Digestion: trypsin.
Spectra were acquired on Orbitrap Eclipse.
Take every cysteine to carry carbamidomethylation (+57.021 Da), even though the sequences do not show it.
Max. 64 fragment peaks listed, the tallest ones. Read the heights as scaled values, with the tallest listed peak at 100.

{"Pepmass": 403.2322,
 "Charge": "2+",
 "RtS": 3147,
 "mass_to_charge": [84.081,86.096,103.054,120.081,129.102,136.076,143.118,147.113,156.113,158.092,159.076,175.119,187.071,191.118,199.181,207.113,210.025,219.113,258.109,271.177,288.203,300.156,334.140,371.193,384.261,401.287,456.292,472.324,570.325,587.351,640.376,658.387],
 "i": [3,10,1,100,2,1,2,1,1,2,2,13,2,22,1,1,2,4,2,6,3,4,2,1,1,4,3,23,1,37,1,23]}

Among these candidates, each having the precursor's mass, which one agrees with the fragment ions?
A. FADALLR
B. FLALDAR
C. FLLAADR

A

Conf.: 0.99
Annotation: 86.096 [imm(L/I)], 120.081 [imm(F)], 158.092 [y1-NH3], 159.076 [AD-CO internal], 175.119 [y1], 187.071 [AD internal], 191.118 [a2], 219.113 [b2], 258.109 [ADA internal], 271.177 [y2-NH3], 288.203 [y2], 300.156 [DAL internal], 334.140 [b3], 371.193 [ADAL internal], 384.261 [y3-NH3], 401.287 [y3], 472.324 [y4], 570.325 [y5-NH3], 587.351 [y5], 640.376 [y6-H2O], 658.387 [y6]